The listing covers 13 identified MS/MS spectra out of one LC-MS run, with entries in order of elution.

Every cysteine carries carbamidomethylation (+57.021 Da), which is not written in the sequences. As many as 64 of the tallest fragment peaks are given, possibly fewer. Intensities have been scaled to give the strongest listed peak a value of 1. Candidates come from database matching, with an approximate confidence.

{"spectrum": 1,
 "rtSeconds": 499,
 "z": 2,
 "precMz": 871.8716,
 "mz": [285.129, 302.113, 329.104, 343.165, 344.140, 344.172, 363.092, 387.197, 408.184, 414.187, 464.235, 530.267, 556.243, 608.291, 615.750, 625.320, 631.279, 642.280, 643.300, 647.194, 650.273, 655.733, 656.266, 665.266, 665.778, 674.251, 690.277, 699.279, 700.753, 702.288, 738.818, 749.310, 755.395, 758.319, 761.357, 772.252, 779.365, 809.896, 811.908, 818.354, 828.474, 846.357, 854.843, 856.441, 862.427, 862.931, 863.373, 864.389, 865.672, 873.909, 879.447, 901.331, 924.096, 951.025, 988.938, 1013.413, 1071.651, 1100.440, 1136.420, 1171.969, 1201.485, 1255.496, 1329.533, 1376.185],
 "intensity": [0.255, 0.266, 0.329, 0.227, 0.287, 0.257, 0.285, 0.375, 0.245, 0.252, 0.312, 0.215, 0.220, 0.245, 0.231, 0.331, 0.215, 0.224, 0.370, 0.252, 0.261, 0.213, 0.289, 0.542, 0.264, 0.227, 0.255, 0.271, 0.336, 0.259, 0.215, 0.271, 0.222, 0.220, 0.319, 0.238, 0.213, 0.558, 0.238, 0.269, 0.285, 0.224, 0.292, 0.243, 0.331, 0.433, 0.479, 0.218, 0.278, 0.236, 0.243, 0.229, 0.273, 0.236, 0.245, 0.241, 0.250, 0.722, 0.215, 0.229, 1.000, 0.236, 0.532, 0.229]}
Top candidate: LDNAQTSGM[+15.9949]EDTSETK
Match probability: 0.90
Lower-ranked matches: none close
Cleavages seen: 6 of 15; Source protein: Remodeling and spacing factor 1 (Rsf1, E9PWW9)
Peak identities: y4 (464.24) | y9 (1013.41) | y10 +S (1100.44) | y11 +T (1201.49) | y12 +Q (1329.53) | y12²⁺ (665.27) | b3 +LDN (343.17) | b6 +AQT (643.30) | y12-H2O²⁺ (656.27) | y14-NH3²⁺ (749.31) | precursor-NH3²⁺ (863.37)

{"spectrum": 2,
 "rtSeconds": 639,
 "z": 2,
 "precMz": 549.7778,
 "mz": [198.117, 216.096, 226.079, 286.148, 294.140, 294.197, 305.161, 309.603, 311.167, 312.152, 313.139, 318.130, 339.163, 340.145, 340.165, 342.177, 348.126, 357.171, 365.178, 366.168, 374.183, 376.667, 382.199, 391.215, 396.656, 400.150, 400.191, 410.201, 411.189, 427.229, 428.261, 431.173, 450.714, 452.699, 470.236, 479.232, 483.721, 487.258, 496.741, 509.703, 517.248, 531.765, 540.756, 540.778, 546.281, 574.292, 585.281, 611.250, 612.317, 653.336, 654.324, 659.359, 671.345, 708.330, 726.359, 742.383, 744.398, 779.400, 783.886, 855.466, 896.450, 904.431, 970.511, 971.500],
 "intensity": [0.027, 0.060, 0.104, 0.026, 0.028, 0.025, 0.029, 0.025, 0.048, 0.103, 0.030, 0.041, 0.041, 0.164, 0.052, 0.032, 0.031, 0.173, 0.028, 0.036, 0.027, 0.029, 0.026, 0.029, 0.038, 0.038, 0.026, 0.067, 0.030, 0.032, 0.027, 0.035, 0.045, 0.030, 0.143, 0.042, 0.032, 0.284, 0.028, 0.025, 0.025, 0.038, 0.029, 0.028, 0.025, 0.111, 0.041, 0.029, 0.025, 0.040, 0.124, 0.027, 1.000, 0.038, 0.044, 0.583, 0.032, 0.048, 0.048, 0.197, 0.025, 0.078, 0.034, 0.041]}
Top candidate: QDIAPSPSQR
Match probability: 0.99
Lower-ranked matches: none close
Cleavages seen: 5 of 9
Peak identities: y4 (487.26) | y5 +S (574.29) | y6 +P (671.35) | y7 +A (742.38) | y8 +I (855.47) | y2-NH3 (286.15) | y4-NH3 (470.24) | y6-H2O (653.34) | y6-NH3 (654.32) | b2-H2O (226.08) | b3-H2O (339.16) | b4-H2O (410.20) | b4-NH3 (411.19) | a2 (216.10) | precursor-H2O²⁺ (540.78)

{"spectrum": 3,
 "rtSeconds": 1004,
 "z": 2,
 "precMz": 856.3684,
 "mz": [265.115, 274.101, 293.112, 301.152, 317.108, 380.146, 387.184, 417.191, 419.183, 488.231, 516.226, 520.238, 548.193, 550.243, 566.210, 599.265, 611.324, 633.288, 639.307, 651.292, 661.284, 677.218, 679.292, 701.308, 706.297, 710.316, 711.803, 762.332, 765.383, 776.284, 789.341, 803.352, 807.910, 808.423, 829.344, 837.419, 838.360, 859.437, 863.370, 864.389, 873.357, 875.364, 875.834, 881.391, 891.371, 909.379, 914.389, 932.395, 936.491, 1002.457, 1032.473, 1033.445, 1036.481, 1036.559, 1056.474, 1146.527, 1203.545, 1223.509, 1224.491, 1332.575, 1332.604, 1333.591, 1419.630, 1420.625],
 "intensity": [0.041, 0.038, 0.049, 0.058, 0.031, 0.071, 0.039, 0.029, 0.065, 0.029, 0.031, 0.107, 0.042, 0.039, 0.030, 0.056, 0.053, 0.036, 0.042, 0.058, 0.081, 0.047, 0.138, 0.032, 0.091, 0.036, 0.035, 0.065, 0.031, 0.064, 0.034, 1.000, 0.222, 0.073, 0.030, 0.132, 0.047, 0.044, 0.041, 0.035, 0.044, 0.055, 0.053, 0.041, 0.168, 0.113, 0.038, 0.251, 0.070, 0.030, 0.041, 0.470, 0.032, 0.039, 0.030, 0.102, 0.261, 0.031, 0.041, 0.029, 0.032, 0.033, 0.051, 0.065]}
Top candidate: EYSEGLTEPGETEDR
Match probability: 0.99
Lower-ranked matches: none close
Cleavages seen: 10 of 14; Source protein: Pro-interleukin-16 (Il16, O54824)
Peak identities: y3 +EDR (419.18) | y4 +T (520.24) | y6 +GE (706.30) | y7 +P (803.35) | y8 +E (932.40) | y9 +T (1033.45) | y10 +L (1146.53) | y11 +G (1203.55) | y12 +E (1332.60) | y13 +S (1419.63) | y13²⁺ (710.32) | b2 +EY (293.11) | b3 +S (380.15) | b5 +EG (566.21) | b6 +L (679.29) | b8 +TE (909.38) | y8-H2O (914.39) | y13-H2O²⁺ (701.31) | b5-H2O (548.19) | b6-H2O (661.28) | b7-H2O (762.33) | b8-H2O (891.37) | a2 (265.12) | a8 (881.39) | internal SEGL (387.18) | y13 M+1 (1420.63)

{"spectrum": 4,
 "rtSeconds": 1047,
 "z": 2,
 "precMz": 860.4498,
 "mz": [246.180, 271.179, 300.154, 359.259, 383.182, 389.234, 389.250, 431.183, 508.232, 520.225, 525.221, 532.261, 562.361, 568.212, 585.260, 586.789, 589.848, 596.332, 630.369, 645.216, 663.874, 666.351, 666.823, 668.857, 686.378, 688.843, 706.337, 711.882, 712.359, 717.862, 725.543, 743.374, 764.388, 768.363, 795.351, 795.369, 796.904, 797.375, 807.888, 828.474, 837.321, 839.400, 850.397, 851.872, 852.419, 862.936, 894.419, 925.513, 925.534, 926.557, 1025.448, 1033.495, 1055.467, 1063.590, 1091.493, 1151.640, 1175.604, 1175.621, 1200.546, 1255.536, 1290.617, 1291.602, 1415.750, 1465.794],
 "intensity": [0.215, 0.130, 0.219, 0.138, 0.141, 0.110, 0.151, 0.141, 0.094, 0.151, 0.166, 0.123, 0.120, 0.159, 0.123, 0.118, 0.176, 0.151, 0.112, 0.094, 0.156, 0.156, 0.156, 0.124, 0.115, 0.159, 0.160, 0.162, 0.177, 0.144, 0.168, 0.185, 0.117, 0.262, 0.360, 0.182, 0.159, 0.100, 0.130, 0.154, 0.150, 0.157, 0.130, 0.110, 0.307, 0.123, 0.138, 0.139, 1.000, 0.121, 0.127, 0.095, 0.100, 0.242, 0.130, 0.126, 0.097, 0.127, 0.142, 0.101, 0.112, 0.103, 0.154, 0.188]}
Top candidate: AVEETQHPPTIQEIK
Match probability: 0.90
Lower-ranked matches: none close
Cleavages seen: 4 of 14; Source protein: Ras association domain-containing protein 5 (Rassf5, Q5EBH1)
Peak identities: y3 +EIK (389.23) | y7 (828.47) | y8 +P (925.53) | b3 +AVE (300.15) | b7 (795.37)

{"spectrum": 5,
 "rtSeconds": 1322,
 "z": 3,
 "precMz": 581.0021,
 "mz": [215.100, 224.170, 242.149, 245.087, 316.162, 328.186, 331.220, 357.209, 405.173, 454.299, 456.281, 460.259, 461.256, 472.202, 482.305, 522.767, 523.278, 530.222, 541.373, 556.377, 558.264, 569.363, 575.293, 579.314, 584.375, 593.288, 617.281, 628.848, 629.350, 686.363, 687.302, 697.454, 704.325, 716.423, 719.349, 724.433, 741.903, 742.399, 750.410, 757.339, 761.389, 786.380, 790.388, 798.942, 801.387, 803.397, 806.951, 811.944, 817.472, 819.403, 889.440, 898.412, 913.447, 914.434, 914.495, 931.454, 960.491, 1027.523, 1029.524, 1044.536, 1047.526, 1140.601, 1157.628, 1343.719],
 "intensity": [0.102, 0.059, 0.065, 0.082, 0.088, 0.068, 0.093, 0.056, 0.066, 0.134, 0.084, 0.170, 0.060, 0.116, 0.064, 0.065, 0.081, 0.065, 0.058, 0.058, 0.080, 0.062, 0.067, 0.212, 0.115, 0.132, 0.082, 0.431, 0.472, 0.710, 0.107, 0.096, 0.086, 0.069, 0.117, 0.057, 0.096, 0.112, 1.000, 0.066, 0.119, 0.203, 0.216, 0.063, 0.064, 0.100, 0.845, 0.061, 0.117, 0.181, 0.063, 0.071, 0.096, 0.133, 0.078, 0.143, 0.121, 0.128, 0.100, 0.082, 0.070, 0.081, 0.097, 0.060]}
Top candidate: IAMDFPGAKIIVPQLK
Match probability: 0.85
Lower-ranked matches: none close
Cleavages seen: 5 of 15; Source protein: Aminomethyltransferase, mitochondrial (Amt, Q8CFA2)
Peak identities: y5 (584.38) | y6 +I (697.45) | b3 +IAM (316.16) | b9 (931.45) | b10 +I (1044.54) | b10²⁺ (522.77) | b11 +I (1157.63) | b11²⁺ (579.31) | b12²⁺ +V (628.85) | b9-H2O (913.45) | b9-NH3 (914.43) | b10-NH3 (1027.52) | b11-NH3 (1140.60) | b12²⁺ M+1 (629.35)

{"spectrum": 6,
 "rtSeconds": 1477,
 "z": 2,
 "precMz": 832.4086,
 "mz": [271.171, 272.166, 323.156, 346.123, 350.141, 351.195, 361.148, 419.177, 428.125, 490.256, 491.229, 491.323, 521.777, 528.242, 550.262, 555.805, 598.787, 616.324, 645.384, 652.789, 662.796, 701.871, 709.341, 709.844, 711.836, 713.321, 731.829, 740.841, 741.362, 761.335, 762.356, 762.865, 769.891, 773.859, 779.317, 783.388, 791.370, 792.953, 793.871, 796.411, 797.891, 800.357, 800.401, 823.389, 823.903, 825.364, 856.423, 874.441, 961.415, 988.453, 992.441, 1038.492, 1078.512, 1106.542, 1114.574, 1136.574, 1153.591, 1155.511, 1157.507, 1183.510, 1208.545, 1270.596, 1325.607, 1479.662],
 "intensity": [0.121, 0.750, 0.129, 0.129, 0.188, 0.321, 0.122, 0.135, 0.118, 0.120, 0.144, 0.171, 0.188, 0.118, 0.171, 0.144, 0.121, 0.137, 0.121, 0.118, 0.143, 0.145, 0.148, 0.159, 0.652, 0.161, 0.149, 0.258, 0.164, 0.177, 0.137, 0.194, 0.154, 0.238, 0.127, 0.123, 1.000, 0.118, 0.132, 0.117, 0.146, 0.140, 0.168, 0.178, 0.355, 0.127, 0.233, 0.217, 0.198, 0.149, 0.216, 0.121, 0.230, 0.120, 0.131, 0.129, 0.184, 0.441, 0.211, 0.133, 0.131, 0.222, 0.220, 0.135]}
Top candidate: ALGPGIYSNPGSYDPR
Match probability: 0.90
Lower-ranked matches: none close
Cleavages seen: 7 of 15; Source protein: CCAAT/enhancer-binding protein epsilon (Cebpe, Q6PZD9)
Peak identities: y4 (550.26) | y7 +PGS (791.37) | y9 +SN (992.44) | y10 +Y (1155.51) | y12 +GI (1325.61) | y13²⁺ +P (711.84) | y14 +G (1479.66) | b12 (1114.57) | y14-NH3²⁺ (731.83) | b9-NH3 (856.42) | precursor-H2O²⁺ (823.39) | precursor-NH3²⁺ (823.90)

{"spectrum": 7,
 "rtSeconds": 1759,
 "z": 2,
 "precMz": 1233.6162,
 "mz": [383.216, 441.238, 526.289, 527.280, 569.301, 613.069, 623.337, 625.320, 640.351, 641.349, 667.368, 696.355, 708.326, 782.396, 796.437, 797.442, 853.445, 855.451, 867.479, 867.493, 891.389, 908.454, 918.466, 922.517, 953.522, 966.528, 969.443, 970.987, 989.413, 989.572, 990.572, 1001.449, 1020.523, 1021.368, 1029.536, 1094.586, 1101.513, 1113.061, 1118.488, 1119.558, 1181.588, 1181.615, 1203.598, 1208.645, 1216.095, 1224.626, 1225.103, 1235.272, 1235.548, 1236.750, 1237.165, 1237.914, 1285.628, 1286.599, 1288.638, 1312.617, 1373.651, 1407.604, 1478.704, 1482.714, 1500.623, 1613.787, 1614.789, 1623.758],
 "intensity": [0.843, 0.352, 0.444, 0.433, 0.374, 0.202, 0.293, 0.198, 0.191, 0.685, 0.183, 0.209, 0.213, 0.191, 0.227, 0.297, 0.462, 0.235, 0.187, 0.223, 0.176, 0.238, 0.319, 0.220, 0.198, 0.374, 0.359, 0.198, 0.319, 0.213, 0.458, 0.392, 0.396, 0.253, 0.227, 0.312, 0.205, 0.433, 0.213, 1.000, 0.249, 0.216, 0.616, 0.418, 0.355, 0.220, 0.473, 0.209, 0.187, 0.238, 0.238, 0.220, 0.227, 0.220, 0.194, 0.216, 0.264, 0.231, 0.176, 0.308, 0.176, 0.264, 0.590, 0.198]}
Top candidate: DLPTVQQALQSGSSEEGVSAVAHR
Match probability: 0.90
Lower-ranked matches: none close
Cleavages seen: 11 of 23; Source protein: V-type proton ATPase subunit a (Tcirg1, Q91W06)
Peak identities: y3 +AHR (383.22) | y6 +SAV (640.35) | y8 +GV (796.44) | y13 (1285.63) | y16 +LQS (1613.79) | y19²⁺ +QQA (970.99) | y20²⁺ +V (1020.52) | y22²⁺ +PT (1119.56) | b5 (526.29) | b7 +QQ (782.40) | b8 +A (853.45) | b9 +L (966.53) | b10 +Q (1094.59) | b11 +S (1181.62) | y6-NH3 (623.34) | y9-NH3 (908.45) | y15-H2O (1482.71) | precursor-H2O²⁺ (1224.63) | precursor-NH3²⁺ (1225.10)

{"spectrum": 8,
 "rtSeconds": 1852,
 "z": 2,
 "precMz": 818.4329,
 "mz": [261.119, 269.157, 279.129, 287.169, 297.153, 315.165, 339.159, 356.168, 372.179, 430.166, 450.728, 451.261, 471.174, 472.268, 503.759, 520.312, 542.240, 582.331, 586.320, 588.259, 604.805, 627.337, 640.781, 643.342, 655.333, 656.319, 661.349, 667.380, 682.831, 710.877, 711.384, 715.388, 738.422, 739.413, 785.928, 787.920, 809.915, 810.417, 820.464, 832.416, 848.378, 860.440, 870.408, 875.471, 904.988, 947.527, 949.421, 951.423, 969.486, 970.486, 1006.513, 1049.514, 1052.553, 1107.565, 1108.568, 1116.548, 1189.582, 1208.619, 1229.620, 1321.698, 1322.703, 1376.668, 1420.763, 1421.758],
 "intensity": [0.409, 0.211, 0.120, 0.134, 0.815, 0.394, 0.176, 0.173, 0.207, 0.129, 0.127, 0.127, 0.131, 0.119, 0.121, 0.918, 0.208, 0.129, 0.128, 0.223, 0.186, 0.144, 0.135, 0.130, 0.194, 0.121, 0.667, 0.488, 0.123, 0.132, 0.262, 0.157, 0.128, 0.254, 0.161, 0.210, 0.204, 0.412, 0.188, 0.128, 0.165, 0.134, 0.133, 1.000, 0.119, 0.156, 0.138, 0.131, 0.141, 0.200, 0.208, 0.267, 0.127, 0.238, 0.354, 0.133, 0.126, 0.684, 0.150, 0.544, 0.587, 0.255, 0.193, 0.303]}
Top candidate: NTVLTTMHAFPYIK
Match probability: 0.99
Lower-ranked matches: none close
Cleavages seen: 10 of 13; Source protein: Dedicator of cytokinesis protein 8 (Dock8, Q8C147)
Peak identities: y4 (520.31) | y5 +F (667.38) | y6 +A (738.42) | y7 +H (875.47) | y8 +M (1006.51) | y8²⁺ (503.76) | y9 +T (1107.57) | y10 +T (1208.62) | y10²⁺ (604.81) | y11 +L (1321.70) | y11²⁺ (661.35) | y12 +V (1420.76) | y12²⁺ (710.88) | b3 +NTV (315.17) | b9 (969.49) | b10 +F (1116.55) | b12 +PY (1376.67) | b3-H2O (297.15) | a3 (287.17) | precursor-NH3²⁺ (809.92) | internal HAF (356.17) | y11 M+1 (1322.70) | y12 M+1 (1421.76)

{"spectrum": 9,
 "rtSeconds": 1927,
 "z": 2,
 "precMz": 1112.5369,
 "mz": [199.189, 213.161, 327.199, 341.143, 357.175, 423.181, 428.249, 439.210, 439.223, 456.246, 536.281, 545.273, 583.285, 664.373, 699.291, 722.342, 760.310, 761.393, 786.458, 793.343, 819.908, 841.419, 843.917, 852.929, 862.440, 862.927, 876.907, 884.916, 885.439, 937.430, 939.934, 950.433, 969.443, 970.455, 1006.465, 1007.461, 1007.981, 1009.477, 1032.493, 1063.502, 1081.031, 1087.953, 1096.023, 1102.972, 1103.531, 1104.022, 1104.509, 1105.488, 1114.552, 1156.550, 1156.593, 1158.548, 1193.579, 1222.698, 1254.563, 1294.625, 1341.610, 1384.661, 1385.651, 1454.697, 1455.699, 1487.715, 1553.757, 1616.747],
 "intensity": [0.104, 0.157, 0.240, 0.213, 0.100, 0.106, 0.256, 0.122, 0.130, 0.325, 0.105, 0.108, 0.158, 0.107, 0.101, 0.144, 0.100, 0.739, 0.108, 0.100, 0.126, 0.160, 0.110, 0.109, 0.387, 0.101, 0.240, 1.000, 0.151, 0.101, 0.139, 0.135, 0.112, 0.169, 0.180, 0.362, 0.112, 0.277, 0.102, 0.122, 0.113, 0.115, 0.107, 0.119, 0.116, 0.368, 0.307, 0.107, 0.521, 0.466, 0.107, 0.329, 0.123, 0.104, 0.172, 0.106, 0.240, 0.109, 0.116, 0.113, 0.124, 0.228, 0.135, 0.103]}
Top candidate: VINEPGETEVFM[+15.9949]TPQDFVR
Match probability: 0.99
Lower-ranked matches: none close
Cleavages seen: 10 of 18; Source protein: Calcium uptake protein 1, mitochondrial (Micu1, Q8VCX5)
Peak identities: y4 (536.28) | y6 +PQ (761.39) | y7 +T (862.44) | y8 +M[+15.9949] (1009.48) | y9 +F (1156.55) | y11 +EV (1384.66) | y15²⁺ (884.92) | y17²⁺ +NE (1006.47) | b2 +VI (213.16) | b3 +N (327.20) | b4 +E (456.25) | b9 (969.44) | b4-NH3 (439.22) | b7-NH3 (722.34) | a4 (428.25) | precursor-H2O²⁺ (1103.53) | precursor-NH3²⁺ (1104.02) | internal NEP (341.14) | internal INE (357.18)

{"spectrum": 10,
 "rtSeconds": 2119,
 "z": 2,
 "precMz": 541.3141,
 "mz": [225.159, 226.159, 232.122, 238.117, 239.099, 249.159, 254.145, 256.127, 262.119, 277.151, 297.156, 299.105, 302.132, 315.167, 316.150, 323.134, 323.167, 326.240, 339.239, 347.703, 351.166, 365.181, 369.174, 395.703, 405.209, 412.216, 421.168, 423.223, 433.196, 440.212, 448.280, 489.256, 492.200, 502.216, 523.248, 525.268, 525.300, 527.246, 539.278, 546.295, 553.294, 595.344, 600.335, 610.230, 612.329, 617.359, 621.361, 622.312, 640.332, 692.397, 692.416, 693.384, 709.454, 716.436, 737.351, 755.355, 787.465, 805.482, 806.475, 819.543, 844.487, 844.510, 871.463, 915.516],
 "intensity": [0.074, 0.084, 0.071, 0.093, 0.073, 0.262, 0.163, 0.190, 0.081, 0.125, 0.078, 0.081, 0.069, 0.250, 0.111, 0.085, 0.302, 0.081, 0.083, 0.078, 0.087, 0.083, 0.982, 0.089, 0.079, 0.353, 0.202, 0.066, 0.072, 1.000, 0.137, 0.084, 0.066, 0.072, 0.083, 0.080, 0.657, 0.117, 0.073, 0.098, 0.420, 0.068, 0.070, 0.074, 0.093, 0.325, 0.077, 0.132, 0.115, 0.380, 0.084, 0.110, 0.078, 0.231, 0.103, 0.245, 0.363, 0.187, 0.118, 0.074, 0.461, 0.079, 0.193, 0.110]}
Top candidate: YILPFSTLK
Match probability: 0.90
Lower-ranked matches: none close
Cleavages seen: 4 of 8; Source protein: Sterile alpha motif domain-containing protein 9-like (Samd9l, Q69Z37)
Peak identities: y4 (448.28) | y5 +F (595.34) | y6 +P (692.40) | y7 +L (805.48) | b2 +YI (277.15) | y7-H2O (787.47) | a2 (249.16)

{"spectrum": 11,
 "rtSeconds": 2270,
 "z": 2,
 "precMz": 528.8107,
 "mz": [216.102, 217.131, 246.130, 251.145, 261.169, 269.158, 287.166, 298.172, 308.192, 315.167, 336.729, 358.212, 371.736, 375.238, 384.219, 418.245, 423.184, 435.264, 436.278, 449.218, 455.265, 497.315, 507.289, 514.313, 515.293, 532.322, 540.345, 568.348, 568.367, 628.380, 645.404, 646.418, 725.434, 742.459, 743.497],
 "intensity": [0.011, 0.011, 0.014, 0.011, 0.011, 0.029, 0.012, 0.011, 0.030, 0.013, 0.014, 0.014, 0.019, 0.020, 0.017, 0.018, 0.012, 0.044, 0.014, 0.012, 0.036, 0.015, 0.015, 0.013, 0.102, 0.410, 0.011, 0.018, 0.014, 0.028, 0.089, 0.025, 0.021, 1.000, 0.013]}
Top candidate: GGSLPLPFLR
Match probability: 0.90
Lower-ranked matches: none close
Cleavages seen: 4 of 9; Source protein: Beta-1,4 N-acetylgalactosaminyltransferase 1 (B4galnt1, Q09200)
Peak identities: y3 +FLR (435.26) | y4 +P (532.32) | y5 +L (645.40) | y6 +P (742.46) | y6²⁺ (371.74) | b4 (315.17) | y3-NH3 (418.25) | y4-H2O (514.31) | y4-NH3 (515.29) | y5-NH3 (628.38) | y6-NH3 (725.43) | b6-H2O (507.29) | internal LPF (358.21) | internal PLPF (455.27) | internal PLPFL (568.35)

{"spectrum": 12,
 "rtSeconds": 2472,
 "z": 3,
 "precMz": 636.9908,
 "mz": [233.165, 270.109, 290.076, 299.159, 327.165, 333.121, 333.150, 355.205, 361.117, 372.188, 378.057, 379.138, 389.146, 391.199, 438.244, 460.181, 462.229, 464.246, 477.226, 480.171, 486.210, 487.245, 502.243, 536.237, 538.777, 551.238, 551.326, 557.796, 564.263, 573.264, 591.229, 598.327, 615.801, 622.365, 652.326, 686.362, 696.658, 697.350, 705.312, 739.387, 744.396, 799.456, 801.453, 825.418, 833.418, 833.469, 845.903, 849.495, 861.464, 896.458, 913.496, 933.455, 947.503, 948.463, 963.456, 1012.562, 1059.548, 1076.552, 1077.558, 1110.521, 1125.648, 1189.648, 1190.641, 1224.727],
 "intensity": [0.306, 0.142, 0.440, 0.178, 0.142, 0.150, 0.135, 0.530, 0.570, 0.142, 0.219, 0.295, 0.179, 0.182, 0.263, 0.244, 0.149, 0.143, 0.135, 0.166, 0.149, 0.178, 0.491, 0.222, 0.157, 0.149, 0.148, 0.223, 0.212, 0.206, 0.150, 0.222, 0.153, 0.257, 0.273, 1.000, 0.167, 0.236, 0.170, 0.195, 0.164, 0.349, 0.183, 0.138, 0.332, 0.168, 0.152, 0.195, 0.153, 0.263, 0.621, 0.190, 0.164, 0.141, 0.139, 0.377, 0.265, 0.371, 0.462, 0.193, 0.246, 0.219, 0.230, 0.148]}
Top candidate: LFACEVLYNIALM[+15.9949]HAK
Match probability: 0.90
Lower-ranked matches: none close
Cleavages seen: 7 of 15; Source protein: Neutrophil cytosol factor 2 (Ncf2, O70145)
Peak identities: y3 +HAK (355.21) | y4 +M[+15.9949] (502.24) | y6 +AL (686.36) | y7 +I (799.46) | y8 +N (913.50) | y9 +Y (1076.55) | y9²⁺ (538.78) | y10 +L (1189.65) | b7 (833.42) | b9 +YN (1110.52) | y4-CH4SO (438.24) | y5-CH4SO (551.33) | y6-CH4SO (622.37) | y8-CH4SO (849.50) | y8-NH3 (896.46) | a2 (233.17) | internal ACE (361.12) | internal CEV (389.15) | internal LYN (391.20) | internal ACEV (460.18) | y9 M+1 (1077.56) | y10 M+1 (1190.64)

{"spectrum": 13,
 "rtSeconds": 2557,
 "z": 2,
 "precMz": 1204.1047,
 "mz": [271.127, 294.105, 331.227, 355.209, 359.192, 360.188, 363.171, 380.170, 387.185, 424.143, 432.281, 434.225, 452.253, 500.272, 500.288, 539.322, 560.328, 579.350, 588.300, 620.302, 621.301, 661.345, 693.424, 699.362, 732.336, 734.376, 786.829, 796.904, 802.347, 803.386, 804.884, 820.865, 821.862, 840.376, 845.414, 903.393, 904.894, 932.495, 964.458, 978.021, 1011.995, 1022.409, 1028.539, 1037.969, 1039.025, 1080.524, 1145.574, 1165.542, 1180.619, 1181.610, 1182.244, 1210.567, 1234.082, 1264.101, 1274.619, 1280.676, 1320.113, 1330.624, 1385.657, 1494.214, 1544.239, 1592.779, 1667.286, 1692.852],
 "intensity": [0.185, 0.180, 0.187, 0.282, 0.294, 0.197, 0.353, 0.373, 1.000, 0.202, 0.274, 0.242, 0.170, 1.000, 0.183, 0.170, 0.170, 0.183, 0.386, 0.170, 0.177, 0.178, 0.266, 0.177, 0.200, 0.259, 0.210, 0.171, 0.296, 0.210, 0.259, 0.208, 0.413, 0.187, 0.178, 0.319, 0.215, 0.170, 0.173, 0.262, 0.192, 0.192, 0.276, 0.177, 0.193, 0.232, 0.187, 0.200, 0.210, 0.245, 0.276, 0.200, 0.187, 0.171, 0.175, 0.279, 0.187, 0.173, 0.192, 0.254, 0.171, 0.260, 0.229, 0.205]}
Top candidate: DSALLFSSCFVANDSTLFTLAK
Match probability: 0.90
Lower-ranked matches: none close
Cleavages seen: 7 of 21; Source protein: 5-aminolevulinate synthase, erythroid-specific, mitochondrial (Alas2, P08680)
Peak identities: y3 +LAK (331.23) | y4 +T (432.28) | y5 +F (579.35) | y11 (1180.62) | b4 (387.19) | b5 +L (500.27) | b7 +FS (734.38) | b8-H2O (803.39) | a4 (359.19)

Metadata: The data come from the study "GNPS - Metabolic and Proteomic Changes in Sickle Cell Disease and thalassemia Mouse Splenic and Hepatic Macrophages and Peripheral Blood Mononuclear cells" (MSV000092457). Taxonomy: Mus musculus. Conditions of this sample: material: spleen macrophages; health: beta-thalassemia; genotype: Hbbth3/+ (heterozygous beta1/beta2 globin deletion). The proteins were cleaved with trypsin. The mass spectrometer was timsTOF Pro 2.